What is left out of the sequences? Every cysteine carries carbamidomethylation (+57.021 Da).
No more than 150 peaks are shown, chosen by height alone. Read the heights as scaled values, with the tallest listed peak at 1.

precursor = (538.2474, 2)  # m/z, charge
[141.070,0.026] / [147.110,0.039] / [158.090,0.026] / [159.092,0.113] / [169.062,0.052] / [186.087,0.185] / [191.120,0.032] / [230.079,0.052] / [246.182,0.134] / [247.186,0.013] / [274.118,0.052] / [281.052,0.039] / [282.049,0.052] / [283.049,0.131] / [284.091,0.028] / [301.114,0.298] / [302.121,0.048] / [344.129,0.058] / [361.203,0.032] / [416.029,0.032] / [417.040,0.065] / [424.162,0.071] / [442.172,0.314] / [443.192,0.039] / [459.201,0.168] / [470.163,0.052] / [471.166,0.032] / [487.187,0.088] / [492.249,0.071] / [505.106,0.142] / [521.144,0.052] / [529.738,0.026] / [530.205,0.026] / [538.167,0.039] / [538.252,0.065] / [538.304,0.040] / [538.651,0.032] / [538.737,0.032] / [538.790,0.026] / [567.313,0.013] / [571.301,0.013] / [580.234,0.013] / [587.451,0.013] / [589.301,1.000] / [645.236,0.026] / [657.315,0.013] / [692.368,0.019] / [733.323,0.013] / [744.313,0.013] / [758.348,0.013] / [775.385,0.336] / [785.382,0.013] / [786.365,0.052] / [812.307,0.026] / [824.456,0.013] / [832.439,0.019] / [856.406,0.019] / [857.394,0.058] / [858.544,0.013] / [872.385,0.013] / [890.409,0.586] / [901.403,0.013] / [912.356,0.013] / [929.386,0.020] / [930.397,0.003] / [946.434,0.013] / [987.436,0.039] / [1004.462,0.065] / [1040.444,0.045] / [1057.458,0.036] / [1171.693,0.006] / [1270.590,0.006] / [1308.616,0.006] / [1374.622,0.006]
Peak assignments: 158.090 a2 | 159.092 imm. W | 169.062 b2-NH3 | 186.087 b2 | 230.079 int(ND) | 246.182 y2 | 247.186 y2 13C | 284.091 b3-NH3 | 301.114 b3 | 344.129 int(PMD) | 361.203 y3 | 459.201 a4 | 470.163 b4-NH3 | 471.166 b4-NH3 13C | 487.187 b4 | 492.249 y4 | 529.738 p-NH3²⁺ | 530.205 int(DWPM) | 571.301 y5-H2O | 589.301 y5 | 758.348 y6-NH3 | 775.385 y6 | 812.307 b7-H2O | 872.385 y7-H2O | 890.409 y7 | 912.356 b8-NH3 | 929.386 b8 | 930.397 b8 13C | 987.436 y8-NH3 | 1004.462 y8
Peptide: ANDWPMDVK
Confidence in the match: confident, 99%
Other candidates: nothing close
Formula: C47H70N12O15S
Explained intensity: 66%
Backbone bonds with an ion: 8 of 8
Order not fixed by the main ion series: none

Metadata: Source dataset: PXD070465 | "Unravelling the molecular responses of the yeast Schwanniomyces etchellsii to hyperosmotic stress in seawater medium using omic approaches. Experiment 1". The sample: organism: Schwanniomyces etchellsii; strain: CECT 11406; material: yeast cells. Peptides were produced with trypsin as the protease. Spectra were acquired on TripleTOF 6600+.